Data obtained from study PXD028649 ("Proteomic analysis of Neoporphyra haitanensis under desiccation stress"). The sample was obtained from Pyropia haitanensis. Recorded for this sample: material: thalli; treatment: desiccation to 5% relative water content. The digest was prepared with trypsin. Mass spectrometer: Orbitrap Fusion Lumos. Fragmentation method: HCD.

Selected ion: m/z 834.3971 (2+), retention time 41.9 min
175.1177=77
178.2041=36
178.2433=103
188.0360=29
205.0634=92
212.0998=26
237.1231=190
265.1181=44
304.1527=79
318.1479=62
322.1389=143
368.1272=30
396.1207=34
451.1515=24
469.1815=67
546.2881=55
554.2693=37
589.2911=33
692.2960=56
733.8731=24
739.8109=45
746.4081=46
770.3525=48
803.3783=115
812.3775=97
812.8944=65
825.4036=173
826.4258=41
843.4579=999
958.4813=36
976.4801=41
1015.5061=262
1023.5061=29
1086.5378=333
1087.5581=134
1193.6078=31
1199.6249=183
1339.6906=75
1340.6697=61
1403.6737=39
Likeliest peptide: TYGM[Oxidation]LAGDPSILEER (90%)
Mods: oxidation on M4
Elemental formula: C71H114N18O26S
Monoisotopic mass: 1666.7872 Da
Precursor error: -4.5 ppm
Explained intensity: 72%
Bond coverage: 10 of 14
Observed mass: 1666.780 Da
Stretches of unproven order: T1-Y2, S10-I11, L12-E14
Matched peaks:
m/z 175.1177: y(1)
m/z 205.0634: int. GM[Oxidation]
m/z 237.1231: a(2)
m/z 265.1181: b(2)
m/z 318.1479: int. GM[Oxidation]L
m/z 322.1389: b(3)
m/z 368.1272: int. YGM[Oxidation]
m/z 469.1815: b(4)
m/z 546.2881: y(4)
m/z 746.4081: y(6)
m/z 825.4036: p-H2O^2
m/z 826.4258: y(7)-NH3
m/z 843.4579: y(7)
m/z 958.4813: y(8)
m/z 1015.5061: y(9)
m/z 1086.5378: y(10)
m/z 1199.6249: y(11)
m/z 1339.6906: y(13)-CH4SO
m/z 1403.6737: y(13)